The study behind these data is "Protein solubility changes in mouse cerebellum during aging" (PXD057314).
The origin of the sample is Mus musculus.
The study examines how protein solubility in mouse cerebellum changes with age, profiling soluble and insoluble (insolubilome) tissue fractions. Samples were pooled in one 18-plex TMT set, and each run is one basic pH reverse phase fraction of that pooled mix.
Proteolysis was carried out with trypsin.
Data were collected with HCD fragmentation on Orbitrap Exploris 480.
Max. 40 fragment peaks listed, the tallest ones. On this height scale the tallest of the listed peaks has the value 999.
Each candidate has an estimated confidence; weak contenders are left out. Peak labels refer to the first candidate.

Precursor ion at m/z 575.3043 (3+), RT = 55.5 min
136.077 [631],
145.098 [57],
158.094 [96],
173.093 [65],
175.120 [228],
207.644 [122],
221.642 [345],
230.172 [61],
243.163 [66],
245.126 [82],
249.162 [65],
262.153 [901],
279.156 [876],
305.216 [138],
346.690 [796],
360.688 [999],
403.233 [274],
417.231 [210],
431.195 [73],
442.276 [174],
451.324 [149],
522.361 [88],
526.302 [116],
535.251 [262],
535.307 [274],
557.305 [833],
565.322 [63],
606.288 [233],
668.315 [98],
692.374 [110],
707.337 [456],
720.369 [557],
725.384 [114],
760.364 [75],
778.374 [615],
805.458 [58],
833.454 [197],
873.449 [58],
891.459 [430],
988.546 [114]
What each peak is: Imm-Y at 136.077; internal AT-CO at 145.098; y1-NH3 at 158.094; internal AT at 173.093; y1 at 175.120; b1^2+ at 221.642; y2-NH3 at 245.126; y2 at 262.153; b2^2+ at 279.156; cleaved tag at 305.216; b3^2+ at 360.688; b4^2+ at 417.231; y4-NH3 at 431.195; b1 at 442.276; y5 at 535.251; b2 at 557.305; y6 at 606.288; a3 at 692.374; y7 at 707.337; b3 at 720.369; y8-H2O at 760.364; y8 at 778.374; a4 at 805.458; b4 at 833.454; y9-H2O at 873.449; y9 at 891.459
Best hit: (+304.21)-HDYILATASADSR, near certain, 99%
Chemical formula: C68[13C]7H119N19[15N]2O25 | Mass error: +2.8 ppm | From protein: DNA excision repair protein ERCC-8 (Ercc8, Q8CFD5) | Position in protein: 198-210 | Taxon: Mus musculus | Precursor neutral mass: 1722.891 Da | Residues the ladder does not order: S9-D11